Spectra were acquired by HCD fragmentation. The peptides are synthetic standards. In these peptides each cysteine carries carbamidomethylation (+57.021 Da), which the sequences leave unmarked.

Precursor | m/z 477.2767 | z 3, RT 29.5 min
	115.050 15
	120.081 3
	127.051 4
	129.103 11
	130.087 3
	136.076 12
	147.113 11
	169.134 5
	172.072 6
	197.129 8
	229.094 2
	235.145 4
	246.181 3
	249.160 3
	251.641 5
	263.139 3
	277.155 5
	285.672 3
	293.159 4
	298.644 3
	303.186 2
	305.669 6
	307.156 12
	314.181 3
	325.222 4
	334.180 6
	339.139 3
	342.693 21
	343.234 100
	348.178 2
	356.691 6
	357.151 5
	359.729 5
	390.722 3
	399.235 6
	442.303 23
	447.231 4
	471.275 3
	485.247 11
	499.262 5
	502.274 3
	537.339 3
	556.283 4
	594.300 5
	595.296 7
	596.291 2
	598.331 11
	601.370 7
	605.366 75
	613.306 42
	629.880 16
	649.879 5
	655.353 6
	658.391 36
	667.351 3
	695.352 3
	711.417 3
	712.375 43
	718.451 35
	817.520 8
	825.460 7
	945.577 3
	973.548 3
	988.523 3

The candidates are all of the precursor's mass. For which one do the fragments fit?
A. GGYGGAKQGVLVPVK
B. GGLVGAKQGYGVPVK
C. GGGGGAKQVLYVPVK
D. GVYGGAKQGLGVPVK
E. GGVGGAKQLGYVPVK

GGGGGAKQVLYVPVK, choice C. Counting the matched b and y ions gives 7 for A, 8 for B, 25 for C, 5 for D and 11 for E.

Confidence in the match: 99%
Interpreted peaks: 343.234 is y3; 605.366 is y5; 712.375 is b9; 613.306 is b8; 658.391 is y13++; 718.451 is y6; 442.303 is y4; 629.880 is y12++; 115.050 is b2; 136.076 is Imm-Y; 307.156 is b8++; 129.103 is y1-H2O; 147.113 is y1; 485.247 is b7; 817.520 is y7; 197.129 is int VP; 601.370 is y11++; 595.296 is b8-H2O; 825.460 is b10; 356.691 is b9++; 172.072 is b3; 359.729 is y6++; 357.151 is b6; 649.879 is y13-NH3++; 277.155 is int LY; 169.134 is int VP-CO; 235.145 is int YV-CO; 325.222 is y3-H2O; 249.160 is int LY-CO; 471.275 is precursor-H2O+++; 263.139 is int YV; 314.181 is int GGAK; 298.644 is b8-NH3++; 695.352 is b9-NH3; 130.087 is y1-NH3; 246.181 is y2; 537.339 is y9++; 339.139 is b6-H2O; 945.577 is y8; 988.523 is b11; 229.094 is b4; 303.186 is y5++; 348.178 is b9-NH3++